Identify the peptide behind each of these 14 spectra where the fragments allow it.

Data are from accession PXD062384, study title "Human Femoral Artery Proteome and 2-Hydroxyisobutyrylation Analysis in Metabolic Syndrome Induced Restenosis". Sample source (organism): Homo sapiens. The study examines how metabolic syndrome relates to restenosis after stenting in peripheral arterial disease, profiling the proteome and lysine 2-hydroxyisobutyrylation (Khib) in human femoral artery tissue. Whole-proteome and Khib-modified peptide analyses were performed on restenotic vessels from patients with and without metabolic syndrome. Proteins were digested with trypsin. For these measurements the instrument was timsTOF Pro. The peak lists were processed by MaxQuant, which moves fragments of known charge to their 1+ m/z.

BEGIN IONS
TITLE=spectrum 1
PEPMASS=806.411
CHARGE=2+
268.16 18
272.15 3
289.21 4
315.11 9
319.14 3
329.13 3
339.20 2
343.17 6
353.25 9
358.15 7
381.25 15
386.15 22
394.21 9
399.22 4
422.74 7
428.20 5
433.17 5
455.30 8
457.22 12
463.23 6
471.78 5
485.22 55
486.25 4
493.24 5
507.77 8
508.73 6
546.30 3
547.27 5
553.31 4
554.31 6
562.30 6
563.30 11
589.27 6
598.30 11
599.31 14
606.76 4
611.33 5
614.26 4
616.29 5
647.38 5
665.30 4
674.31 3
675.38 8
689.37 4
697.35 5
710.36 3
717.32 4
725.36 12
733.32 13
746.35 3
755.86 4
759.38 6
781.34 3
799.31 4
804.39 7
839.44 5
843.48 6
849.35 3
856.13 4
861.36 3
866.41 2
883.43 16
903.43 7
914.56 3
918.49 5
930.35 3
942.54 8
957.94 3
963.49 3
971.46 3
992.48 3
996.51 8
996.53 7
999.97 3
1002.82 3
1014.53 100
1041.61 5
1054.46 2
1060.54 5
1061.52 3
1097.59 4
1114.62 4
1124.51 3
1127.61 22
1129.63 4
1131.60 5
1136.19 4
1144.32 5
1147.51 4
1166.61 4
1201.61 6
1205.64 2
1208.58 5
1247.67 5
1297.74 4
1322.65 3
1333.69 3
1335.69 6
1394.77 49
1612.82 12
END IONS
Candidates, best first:
  GC(cam)PAVLPIDHVYGTL, near certain
Intensity explained: 47% | Bonds covered: 9 of 14 | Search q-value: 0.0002 | Protein's organism: Homo sapiens | Order not shown by the fragments: G1-C2, P7-I8, V11-Y12, G13-L15
Annotated peaks: {"b3": 315.11, "internal-C(cam)PA": 329.13, "a4": 358.15, "internal-PAVL": 381.25, "b4": 386.15, "internal-C(cam)PAV": 428.20, "internal-HVYG": 457.22, "b5": 485.22, "y9^2+": 507.77, "internal-PIDHV": 562.30, "b6": 598.30, "y6": 689.37, "internal-PIDHVY": 725.36, "y7": 804.39, "y9-H2O": 996.51, "y9": 1014.53, "b10": 1060.54, "y10": 1127.61, "y12": 1297.74, "b12": 1322.65, "y13": 1394.77}

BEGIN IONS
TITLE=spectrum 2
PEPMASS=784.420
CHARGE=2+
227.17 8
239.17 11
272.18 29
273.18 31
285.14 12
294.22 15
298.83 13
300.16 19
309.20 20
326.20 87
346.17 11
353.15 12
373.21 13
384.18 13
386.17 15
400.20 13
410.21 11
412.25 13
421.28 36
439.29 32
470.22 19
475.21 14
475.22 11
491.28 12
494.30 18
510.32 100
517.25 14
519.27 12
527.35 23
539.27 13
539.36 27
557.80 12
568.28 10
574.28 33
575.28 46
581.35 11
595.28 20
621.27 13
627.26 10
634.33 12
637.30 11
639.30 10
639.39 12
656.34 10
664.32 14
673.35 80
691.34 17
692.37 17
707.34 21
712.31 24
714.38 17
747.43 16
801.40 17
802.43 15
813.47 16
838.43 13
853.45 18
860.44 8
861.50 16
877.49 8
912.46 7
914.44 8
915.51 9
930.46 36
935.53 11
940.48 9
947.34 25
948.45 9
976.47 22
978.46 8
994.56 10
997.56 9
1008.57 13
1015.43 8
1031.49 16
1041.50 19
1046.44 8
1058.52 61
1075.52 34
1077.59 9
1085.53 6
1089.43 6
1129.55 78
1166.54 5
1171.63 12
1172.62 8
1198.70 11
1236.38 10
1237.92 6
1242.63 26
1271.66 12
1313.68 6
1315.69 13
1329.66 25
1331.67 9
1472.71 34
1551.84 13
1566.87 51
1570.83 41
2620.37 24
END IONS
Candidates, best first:
  (+26)-VLSLAQEQVGGSPEK, very likely
Intensity explained: 36% | Bonds covered: 10 of 14 | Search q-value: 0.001 | Order not shown by the fragments: V1-L2, G11-S12, P13-K15
Annotated peaks: {"b2": 239.17, "b3": 326.20, "y3": 373.21, "b4-H2O": 421.28, "b4": 439.29, "b5": 510.32, "y5": 517.25, "y6": 574.28, "y13-H2O^2+": 656.34, "y7": 673.35, "y8": 801.40, "b8-H2O": 877.49, "y9-H2O": 912.46, "y9": 930.46, "b9": 994.56, "y10-NH3": 1041.50, "y10": 1058.52, "y11": 1129.55, "y12": 1242.63, "y13": 1329.66}

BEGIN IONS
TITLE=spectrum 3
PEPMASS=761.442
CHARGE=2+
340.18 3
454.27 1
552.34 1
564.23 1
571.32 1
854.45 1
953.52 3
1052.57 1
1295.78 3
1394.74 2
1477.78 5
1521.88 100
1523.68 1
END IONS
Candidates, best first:
  PELLVVGSRPELGR, very likely
Intensity explained: 91% | Bonds covered: 4 of 13 | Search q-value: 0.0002 | Protein's organism: Homo sapiens | Order not shown by the fragments: P1-E2, L4-V5, V6-R9, P10-R14
Annotated peaks: {"b3": 340.18, "b5": 552.34, "y5": 571.32, "y8-NH3": 854.45, "y9-NH3": 953.52, "y10-NH3": 1052.57, "y12": 1295.78, "precursor": 1521.88}

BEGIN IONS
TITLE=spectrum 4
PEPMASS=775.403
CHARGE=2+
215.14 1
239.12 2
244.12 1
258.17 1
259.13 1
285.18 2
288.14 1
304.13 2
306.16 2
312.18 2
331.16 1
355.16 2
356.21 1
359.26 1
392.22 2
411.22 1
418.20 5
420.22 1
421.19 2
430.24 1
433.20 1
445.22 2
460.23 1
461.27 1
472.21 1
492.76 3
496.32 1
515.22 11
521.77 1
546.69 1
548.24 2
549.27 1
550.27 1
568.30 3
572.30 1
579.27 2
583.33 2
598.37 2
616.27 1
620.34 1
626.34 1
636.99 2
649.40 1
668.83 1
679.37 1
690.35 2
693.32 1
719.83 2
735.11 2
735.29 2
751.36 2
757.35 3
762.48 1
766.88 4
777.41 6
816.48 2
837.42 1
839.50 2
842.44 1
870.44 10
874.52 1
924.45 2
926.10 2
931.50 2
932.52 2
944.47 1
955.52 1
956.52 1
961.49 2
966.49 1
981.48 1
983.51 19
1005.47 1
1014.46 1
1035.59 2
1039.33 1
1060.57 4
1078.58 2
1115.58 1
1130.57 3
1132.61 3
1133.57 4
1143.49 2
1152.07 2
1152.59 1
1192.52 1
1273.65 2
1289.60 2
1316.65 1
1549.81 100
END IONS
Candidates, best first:
  RQDN(deam)EILIFWSK, likely
  RQ(deam)DNEILIFWSK, long shot
Protein's organism: Homo sapiens
Annotated peaks under the best match: {"y3": 420.22, "internal-FWS": 421.19, "b4": 515.22, "y4-NH3": 550.27, "b6": 757.35, "precursor-NH3^2+": 766.88, "b7": 870.44, "a8": 955.52, "a8 M+1": 956.52, "b8-NH3": 966.49, "b8": 983.51, "y8": 1035.59, "b9": 1130.57, "y9-H2O": 1132.61, "y9-NH3": 1133.57, "b10": 1316.65, "precursor": 1549.81}

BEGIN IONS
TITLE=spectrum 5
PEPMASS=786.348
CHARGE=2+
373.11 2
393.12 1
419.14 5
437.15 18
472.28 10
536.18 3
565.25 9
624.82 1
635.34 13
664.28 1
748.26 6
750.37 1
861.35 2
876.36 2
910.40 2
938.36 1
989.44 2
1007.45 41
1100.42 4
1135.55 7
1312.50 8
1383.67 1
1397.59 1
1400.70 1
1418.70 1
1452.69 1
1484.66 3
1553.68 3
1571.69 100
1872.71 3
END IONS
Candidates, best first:
  C(cys)TLKPC(cam)DYPDIK, very likely
Intensity explained: 90% | Bonds covered: 8 of 11 | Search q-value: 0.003 | Protein's organism: Homo sapiens | Order not shown by the fragments: C1-T2, P9-D10, I11-K12
Annotated peaks: {"b3-H2O": 419.14, "b3": 437.15, "y4": 472.28, "internal-PC(cam)DY": 536.18, "b4": 565.25, "y10^2+": 624.82, "y5": 635.34, "internal-PC(cam)DYPD": 748.26, "y6": 750.37, "y7": 910.40, "y8-H2O": 989.44, "y8": 1007.45, "b8": 1100.42, "y9": 1135.55, "b10": 1312.50, "precursor": 1571.69}

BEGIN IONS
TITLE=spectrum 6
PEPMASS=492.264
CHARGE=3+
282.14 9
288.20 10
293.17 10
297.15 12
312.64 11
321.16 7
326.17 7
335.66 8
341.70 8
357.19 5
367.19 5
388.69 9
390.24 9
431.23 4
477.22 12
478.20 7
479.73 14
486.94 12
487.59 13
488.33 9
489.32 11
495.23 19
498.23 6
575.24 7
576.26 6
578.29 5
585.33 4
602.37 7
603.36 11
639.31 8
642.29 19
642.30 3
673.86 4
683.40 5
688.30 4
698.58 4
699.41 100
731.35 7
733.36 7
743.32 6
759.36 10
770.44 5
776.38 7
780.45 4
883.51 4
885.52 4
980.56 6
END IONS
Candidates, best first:
  QTHQPP(ox)APNSLIR, likely
  QTHQP(ox)PAPNSLIR, long shot
Annotated peaks under the best match: {"y2": 288.20, "y5-NH3^2+": 293.17, "y6-NH3^2+": 341.70, "b7^2+": 388.69, "b4-H2O": 477.22, "b4-NH3": 478.20, "b4": 495.23, "y5-NH3": 585.33, "y5": 602.37, "y12^2+": 673.86, "b6-NH3": 688.30, "y6": 699.41, "y7": 770.44, "b7": 776.38, "y8": 883.51, "y9": 980.56}

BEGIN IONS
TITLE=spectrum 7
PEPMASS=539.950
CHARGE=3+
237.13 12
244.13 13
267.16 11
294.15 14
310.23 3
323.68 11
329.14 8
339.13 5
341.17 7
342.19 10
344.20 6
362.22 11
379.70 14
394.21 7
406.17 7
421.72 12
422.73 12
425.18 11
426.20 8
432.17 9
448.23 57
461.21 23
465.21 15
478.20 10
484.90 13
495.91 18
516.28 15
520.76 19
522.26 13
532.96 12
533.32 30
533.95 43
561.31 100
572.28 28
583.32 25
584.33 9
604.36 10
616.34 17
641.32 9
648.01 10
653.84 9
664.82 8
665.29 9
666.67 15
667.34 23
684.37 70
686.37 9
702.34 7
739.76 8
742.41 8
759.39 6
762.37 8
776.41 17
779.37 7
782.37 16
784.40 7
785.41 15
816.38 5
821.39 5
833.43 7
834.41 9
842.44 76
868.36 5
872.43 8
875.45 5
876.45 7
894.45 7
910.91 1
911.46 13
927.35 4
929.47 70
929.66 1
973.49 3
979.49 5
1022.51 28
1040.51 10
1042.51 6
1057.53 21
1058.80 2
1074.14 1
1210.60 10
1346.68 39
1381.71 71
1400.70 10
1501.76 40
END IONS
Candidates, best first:
  VHGPGIQSGTTNKPN(-nh3)K, toss-up
  VHGPGIQSGTTN(-nh3)KPNK, long shot
Annotated peaks under the best match: {"b2": 237.13, "y2": 244.13, "b3": 294.15, "internal-TNK": 344.20, "b8-H2O^2+": 379.70, "y8^2+": 421.72, "b5": 448.23, "y10-NH3^2+": 520.76, "a6": 533.32, "precursor-H2O^3+": 533.95, "b6": 561.31, "y5": 583.32, "y13-H2O^2+": 653.84, "y6-NH3": 667.34, "y6": 684.37, "b8": 776.41, "y7": 785.41, "b9": 833.43, "y8": 842.44, "y9-H2O": 911.46, "y9": 929.47, "y10-NH3": 1040.51, "y10": 1057.53, "y12-NH3": 1210.60, "y14": 1381.71, "y15-NH3": 1501.76}

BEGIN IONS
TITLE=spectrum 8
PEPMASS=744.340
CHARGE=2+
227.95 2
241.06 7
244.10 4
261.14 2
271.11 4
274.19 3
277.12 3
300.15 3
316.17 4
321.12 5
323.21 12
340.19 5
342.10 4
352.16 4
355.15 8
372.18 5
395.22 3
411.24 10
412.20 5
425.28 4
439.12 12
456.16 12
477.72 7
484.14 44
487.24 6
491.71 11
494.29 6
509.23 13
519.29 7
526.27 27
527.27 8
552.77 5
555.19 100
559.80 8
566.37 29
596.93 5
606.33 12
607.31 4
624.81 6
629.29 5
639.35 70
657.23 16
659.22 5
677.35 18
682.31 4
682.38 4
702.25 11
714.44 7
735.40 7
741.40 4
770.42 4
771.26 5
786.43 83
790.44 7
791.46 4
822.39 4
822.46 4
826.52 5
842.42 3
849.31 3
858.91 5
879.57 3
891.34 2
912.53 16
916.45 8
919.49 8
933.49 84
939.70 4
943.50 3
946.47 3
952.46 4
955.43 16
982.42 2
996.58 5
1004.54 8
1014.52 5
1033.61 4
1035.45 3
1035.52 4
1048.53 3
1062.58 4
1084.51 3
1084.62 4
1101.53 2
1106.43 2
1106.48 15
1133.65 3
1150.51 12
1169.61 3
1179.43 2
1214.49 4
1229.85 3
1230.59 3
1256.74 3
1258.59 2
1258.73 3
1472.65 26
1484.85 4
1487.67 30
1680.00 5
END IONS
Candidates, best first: no reliable match

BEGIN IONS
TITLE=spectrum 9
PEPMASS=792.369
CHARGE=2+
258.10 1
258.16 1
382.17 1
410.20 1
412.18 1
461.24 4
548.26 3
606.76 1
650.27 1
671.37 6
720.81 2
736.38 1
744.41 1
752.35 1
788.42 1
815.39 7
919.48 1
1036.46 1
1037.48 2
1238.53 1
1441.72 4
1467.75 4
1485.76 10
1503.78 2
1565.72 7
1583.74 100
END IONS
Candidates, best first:
  KSSTGSPTS(ph)PLNAEK, toss-up
Annotated peaks: {"b5": 461.24, "b6": 548.26, "y6": 671.37, "b9-H3PO4": 815.39, "y9": 1036.46, "precursor": 1583.74}

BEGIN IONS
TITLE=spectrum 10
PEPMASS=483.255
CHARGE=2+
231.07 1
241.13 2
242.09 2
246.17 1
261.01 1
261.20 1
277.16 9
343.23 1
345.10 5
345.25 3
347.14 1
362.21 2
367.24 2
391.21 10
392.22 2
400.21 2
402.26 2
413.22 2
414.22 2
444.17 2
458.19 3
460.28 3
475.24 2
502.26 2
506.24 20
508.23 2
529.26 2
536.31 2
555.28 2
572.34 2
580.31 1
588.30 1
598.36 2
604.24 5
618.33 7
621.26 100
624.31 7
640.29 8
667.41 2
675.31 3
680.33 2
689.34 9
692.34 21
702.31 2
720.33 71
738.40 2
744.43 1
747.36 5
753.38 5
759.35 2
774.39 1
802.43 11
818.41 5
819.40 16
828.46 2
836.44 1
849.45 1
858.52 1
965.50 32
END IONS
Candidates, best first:
  (+26)-HLNDDVVK, very likely
Intensity explained: 76% | Bonds covered: 7 of 7 | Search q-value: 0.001 | Protein's organism: Homo sapiens | Order not shown by the fragments: none
Annotated peaks: {"b2": 277.16, "internal-NDD": 345.10, "y3": 345.25, "b3": 391.21, "internal-NDDV": 444.17, "internal-LNDD": 458.19, "y4": 460.28, "b4": 506.24, "b5-NH3": 604.24, "b5": 621.26, "y6": 689.34, "a6": 692.34, "b6": 720.33, "y7": 802.43, "b7": 819.40, "precursor": 965.50}

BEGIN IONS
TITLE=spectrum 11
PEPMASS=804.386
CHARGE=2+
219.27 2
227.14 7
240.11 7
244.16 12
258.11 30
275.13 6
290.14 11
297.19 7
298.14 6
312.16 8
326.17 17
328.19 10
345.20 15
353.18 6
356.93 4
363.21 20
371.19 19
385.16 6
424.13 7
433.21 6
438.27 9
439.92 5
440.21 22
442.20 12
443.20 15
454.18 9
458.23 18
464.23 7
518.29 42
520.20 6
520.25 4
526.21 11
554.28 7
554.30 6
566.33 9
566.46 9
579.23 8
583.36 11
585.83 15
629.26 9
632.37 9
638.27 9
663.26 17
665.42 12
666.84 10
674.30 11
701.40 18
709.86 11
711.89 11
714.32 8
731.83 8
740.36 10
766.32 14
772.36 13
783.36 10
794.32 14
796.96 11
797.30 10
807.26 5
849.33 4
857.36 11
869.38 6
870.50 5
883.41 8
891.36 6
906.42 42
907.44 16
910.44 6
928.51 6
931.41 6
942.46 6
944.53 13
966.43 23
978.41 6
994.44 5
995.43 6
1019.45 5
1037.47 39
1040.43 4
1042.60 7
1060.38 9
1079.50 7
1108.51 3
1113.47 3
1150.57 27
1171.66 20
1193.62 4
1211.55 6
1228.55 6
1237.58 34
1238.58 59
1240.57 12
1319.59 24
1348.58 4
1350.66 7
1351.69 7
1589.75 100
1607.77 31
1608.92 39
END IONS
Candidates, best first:
  QEISIMN(deam)C(cam)LHHPK, near certain
Intensity explained: 32% | Bonds covered: 8 of 12 | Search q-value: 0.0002 | Protein's organism: Homo sapiens | Order not shown by the fragments: N7-L9, P12-K13
Annotated peaks: {"y2-NH3": 227.14, "y2": 244.16, "b2": 258.11, "b3-H2O": 353.18, "y3-H2O": 363.21, "b3": 371.19, "b4-H2O": 440.21, "b4": 458.23, "y4": 518.29, "internal-N(deam)C(cam)LH": 526.21, "b5-NH3": 554.28, "y11-H2O^2+": 666.84, "b11-NH3^2+": 674.30, "y12^2+": 740.36, "y7": 906.42, "y8": 1037.47, "y9": 1150.57, "y10": 1237.58, "y11": 1350.66, "precursor": 1607.77}

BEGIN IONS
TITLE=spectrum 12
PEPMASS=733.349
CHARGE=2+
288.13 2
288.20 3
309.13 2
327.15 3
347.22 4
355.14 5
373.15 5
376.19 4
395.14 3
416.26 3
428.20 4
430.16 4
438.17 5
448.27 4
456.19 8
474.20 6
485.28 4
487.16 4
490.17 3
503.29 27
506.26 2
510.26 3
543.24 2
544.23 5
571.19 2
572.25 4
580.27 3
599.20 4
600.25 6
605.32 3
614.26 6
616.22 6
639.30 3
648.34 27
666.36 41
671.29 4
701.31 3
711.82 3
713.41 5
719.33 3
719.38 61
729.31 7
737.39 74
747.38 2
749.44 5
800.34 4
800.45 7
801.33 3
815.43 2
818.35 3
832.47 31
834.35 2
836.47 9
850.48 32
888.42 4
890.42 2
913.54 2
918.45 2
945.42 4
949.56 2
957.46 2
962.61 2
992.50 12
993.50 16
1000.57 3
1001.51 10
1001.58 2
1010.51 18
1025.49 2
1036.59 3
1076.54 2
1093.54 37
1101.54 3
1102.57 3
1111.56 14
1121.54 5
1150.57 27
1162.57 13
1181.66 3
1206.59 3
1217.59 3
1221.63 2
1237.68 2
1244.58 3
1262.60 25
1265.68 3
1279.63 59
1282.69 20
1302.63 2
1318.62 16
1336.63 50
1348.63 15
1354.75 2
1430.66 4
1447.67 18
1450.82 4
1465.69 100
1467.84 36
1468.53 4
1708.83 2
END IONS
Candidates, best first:
  GEWT(-h2o)C(cam)IAYSQLR, very likely
Intensity explained: 58% | Bonds covered: 9 of 11 | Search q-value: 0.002 | Protein's organism: Homo sapiens | Order not shown by the fragments: G1-E2, L11-R12
Annotated peaks: {"y2": 288.20, "b3-H2O": 355.14, "b3": 373.15, "y3": 416.26, "internal-T(-h2o)C(cam)IA": 428.20, "internal-WT(-h2o)C(cam)": 430.16, "b4-H2O": 438.17, "b4": 456.19, "y4-H2O": 485.28, "y4": 503.29, "internal-WT(-h2o)C(cam)I": 543.24, "b5": 616.22, "y5-H2O": 648.34, "y5": 666.36, "a6": 701.31, "y6-H2O": 719.38, "b6": 729.31, "y6": 737.39, "b7": 800.34, "y7-H2O": 832.47, "y7": 850.48, "y8-H2O": 992.50, "y8": 1010.51, "y9-NH3": 1076.54, "y9": 1093.54, "y10-NH3": 1262.60, "y10": 1279.63, "precursor": 1465.69}

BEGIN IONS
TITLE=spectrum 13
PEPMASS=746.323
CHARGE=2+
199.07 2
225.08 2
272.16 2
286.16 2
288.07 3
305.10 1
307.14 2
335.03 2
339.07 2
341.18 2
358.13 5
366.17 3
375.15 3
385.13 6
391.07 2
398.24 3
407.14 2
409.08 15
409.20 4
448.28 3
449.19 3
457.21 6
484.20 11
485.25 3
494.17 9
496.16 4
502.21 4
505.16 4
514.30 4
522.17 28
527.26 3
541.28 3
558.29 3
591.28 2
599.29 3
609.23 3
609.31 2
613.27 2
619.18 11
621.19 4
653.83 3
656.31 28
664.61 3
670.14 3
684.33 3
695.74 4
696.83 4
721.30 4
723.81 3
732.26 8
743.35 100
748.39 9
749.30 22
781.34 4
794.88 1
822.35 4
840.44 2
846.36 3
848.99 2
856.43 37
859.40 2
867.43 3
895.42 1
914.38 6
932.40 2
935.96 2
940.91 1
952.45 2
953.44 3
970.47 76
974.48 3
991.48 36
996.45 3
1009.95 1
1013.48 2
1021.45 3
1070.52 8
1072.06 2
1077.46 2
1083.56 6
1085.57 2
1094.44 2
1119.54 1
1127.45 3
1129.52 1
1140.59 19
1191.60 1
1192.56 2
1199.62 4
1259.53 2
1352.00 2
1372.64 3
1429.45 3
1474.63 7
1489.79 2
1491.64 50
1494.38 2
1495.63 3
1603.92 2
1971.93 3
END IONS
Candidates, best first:
  C(cys)EGINISGNFYR, very likely
Intensity explained: 61% | Bonds covered: 8 of 11 | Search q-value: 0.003 | Protein's organism: Homo sapiens | Order not shown by the fragments: C1-E2, F10-R12
Annotated peaks: {"b3-H2O": 391.07, "internal-GINI": 398.24, "b3": 409.08, "y3": 485.25, "a4": 494.17, "b4": 522.17, "y4": 599.29, "b5-NH3": 619.18, "y5": 656.31, "a6": 721.30, "b6-NH3": 732.26, "y6": 743.35, "b6": 749.30, "y7": 856.43, "y8-NH3": 953.44, "y8": 970.47, "y9": 1083.56, "y10": 1140.59, "precursor": 1491.64}

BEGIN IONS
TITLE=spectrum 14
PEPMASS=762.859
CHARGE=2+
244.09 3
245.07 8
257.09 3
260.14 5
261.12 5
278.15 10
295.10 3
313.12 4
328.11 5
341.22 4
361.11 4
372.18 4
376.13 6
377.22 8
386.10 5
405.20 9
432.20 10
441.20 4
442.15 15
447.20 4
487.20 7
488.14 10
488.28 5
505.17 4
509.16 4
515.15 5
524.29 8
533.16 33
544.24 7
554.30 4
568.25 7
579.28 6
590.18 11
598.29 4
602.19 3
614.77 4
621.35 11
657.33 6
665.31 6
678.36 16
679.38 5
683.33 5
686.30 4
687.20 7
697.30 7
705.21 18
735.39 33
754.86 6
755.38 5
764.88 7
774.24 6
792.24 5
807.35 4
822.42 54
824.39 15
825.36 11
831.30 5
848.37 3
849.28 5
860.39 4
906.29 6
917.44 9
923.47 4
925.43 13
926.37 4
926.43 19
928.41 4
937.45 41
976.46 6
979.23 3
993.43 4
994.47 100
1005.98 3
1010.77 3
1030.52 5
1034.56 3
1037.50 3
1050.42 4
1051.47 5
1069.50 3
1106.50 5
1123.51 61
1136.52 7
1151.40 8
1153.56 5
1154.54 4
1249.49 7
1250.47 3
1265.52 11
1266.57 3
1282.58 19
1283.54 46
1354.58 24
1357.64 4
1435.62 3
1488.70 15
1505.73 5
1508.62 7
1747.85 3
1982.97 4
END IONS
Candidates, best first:
  EIEN(deam)LTQQYEEK, toss-up
Annotated peaks: {"b3": 372.18, "y3": 405.20, "b4": 487.20, "y4": 568.25, "b6-H2O": 683.33, "y6-NH3": 807.35, "y6": 824.39, "y7": 925.43, "y9-NH3": 1136.52, "y9": 1153.56, "y10": 1282.58}